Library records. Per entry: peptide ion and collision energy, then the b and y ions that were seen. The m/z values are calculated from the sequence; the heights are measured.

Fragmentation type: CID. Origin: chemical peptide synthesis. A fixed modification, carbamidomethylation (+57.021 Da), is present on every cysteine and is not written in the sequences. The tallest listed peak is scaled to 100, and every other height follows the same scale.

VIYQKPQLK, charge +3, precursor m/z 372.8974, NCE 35
147.113,1 "y1"
213.160,13 "b2"
243.158,1 "y4++"
260.197,1 "y2"
307.205,1 "y5++"
316.692,1 "b5++"
365.218,1 "b6++"
371.235,1 "y6++"
388.255,1 "y3"
429.248,1 "b7++"
452.766,100 "y7++"
485.308,1 "y4"
504.282,1 "b4"
509.308,9 "y8++"
613.403,1 "y5"
632.377,1 "b5"
741.462,1 "y6"
904.525,1 "y7"

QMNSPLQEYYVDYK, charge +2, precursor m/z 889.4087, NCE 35
260.106,2 "b2"
310.176,28 "y2"
374.149,4 "b3"
425.203,34 "y3"
461.181,7 "b4"
490.224,1 "y7++"
524.271,24 "y4"
554.253,1 "y8++"
558.234,1 "b5"
610.795,2 "y9++"
659.322,40 "y10++"
671.318,4 "b6"
687.335,43 "y5"
702.838,17 "y11++"
759.859,12 "y12++"
799.377,3 "b7"
825.379,12 "y13++"
850.398,40 "y6"
928.419,4 "b8"
979.441,56 "y7"
1091.483,8 "b9"
1107.499,43 "y8"
1220.583,10 "y9"
1254.546,6 "b10"
1317.636,100 "y10"
1353.614,13 "b11"
1404.668,21 "y11"
1468.641,20 "b12"
1518.711,29 "y12"
1631.705,4 "b13"
1649.752,1 "y13"

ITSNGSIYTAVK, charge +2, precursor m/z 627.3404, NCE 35
215.139,13 "b2"
246.181,3 "y2"
302.171,1 "b3"
317.218,4 "y3"
391.226,1 "y7++"
416.214,4 "b4"
418.266,12 "y4"
473.235,2 "b5"
476.759,1 "y9++"
520.275,12 "y10++"
560.267,2 "b6"
570.798,20 "y11++"
581.329,25 "y5"
673.352,3 "b7"
694.413,15 "y6"
781.445,13 "y7"
836.415,3 "b8"
838.467,25 "y8"
937.463,1 "b9"
952.510,18 "y9"
1008.500,2 "b10"
1039.542,100 "y10"
1107.568,9 "b11"
1140.589,11 "y11"

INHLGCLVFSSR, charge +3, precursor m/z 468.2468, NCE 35
175.095,1 "y3++"
175.119,1 "y1"
183.100,1 "b3++"
228.134,1 "b2"
239.642,1 "b4++"
248.629,19 "y4++"
262.151,3 "y2"
298.164,7 "y5++"
348.168,5 "b6++"
349.183,19 "y3"
354.706,3 "y6++"
365.193,1 "b3"
404.710,24 "b7++"
434.721,1 "y7++"
454.245,66 "b8++"
463.232,1 "y8++"
478.277,3 "b4"
496.251,100 "y4"
519.774,2 "y9++"
527.779,11 "b9++"
535.299,1 "b5"
571.295,2 "b10++"
588.303,1 "y10++"
595.320,20 "y5"
614.811,1 "b11++"
645.325,2 "y11++"
695.329,8 "b6"
708.404,3 "y6"
808.413,13 "b7"
907.482,6 "b8"
925.456,1 "y8"

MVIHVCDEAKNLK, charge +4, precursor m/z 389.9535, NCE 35
147.113,1 "y1"
168.116,1 "y4+++"
191.795,1 "y5+++"
231.116,4 "b2"
241.133,1 "b4++"
260.197,1 "y2"
273.152,1 "y7+++"
287.190,16 "y5++"
290.667,1 "b5++"
326.496,1 "y8+++"
344.200,1 "b3"
351.711,3 "y6++"
359.518,4 "y9+++"
370.683,1 "b6++"
374.240,1 "y3"
395.191,1 "b10+++"
405.205,9 "y10+++"
409.224,1 "y7++"
428.196,2 "b7++"
433.206,1 "b11+++"
442.899,69 "y11+++"
470.900,1 "b12+++"
475.922,100 "y12+++"
481.259,1 "b4"
489.240,2 "y8++"
492.717,3 "b8++"
502.335,1 "y4"
528.236,1 "b9++"
538.774,4 "y9++"
573.372,1 "y5"
580.328,1 "b5"
592.284,1 "b10++"
607.303,5 "y10++"
649.305,1 "b11++"
663.845,1 "y11++"
702.414,1 "y6"
713.380,1 "y12++"
740.358,1 "b6"
817.441,1 "y7"
855.385,1 "b7"
977.472,1 "y8"
984.428,1 "b8"
1055.465,1 "b9"
1076.541,1 "y9"

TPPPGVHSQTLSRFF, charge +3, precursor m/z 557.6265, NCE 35
166.086,1 "y1"
199.108,3 "b2"
235.132,1 "y3++"
296.160,1 "b3"
313.155,1 "y2"
335.190,1 "y5++"
343.685,1 "b7++"
387.201,1 "b8++"
393.213,1 "b4"
449.743,1 "y7++"
450.235,1 "b5"
451.230,1 "b9++"
469.256,1 "y3"
493.259,2 "y8++"
501.754,2 "b10++"
549.303,2 "b6"
558.296,1 "b11++"
639.833,1 "y11++"
669.372,1 "y5"
679.862,2 "b13++"
686.362,1 "b7"
688.359,10 "y12++"
736.886,100 "y13++"
753.397,6 "b14++"
770.420,1 "y6"
773.394,1 "b8"
785.412,2 "y14++"
898.478,1 "y7"
901.453,1 "b9"
985.510,1 "y8"
1002.500,1 "b10"
1115.584,1 "b11"
1122.569,1 "y9"
1278.659,1 "y11"